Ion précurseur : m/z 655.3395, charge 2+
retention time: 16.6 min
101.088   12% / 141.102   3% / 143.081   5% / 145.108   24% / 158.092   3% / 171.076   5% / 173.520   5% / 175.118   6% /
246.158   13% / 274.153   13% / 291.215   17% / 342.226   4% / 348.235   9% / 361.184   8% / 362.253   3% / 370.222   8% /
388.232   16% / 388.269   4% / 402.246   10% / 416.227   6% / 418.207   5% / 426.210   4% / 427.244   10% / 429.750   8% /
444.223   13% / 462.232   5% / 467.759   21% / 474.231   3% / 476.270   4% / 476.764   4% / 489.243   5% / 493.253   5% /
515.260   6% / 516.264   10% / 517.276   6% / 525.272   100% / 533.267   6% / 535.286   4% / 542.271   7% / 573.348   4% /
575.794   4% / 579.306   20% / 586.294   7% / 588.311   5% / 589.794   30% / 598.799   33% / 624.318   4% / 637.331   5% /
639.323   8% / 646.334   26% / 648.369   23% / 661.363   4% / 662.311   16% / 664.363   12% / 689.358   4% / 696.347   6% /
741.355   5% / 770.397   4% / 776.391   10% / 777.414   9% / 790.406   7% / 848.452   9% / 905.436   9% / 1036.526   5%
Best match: [iTRAQ4plex]-ESTAEK[iTRAQ4plex]DEL 0.99
Modifications: an iTRAQ 4-plex tag on the N-terminus and an iTRAQ 4-plex tag on K6 | Molecular formula: C49[13C]6H92N12[15N]2O22 | Calculated monoisotopic mass: 1308.6653 Da | Error: -0.6 ppm | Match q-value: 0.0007 | Precursor neutral mass: 1308.664 Da
Labelled peaks:
145.108 → tag ion
246.158 → a1
274.153 → b1
361.184 → b2
388.232 → internal K[iTRAQ4plex]D
402.246 → internal EK[iTRAQ4plex]
444.223 → b3-H2O
462.232 → b3
467.759 → b6++
515.260 → b4-H2O
516.264 → b7-H2O++
517.276 → internal EK[iTRAQ4plex]D
525.272 → b7++
533.267 → b4
588.311 → internal AEK[iTRAQ4plex]D
589.794 → b8++
646.334 → precursor-H2O++
648.369 → y4
662.311 → b5
777.414 → y5
848.452 → y6
1036.526 → y8

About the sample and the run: organism=Homo sapiens. Digestion of the proteins employed trypsin. Spectra were recorded on LTQ Orbitrap using HCD fragmentation.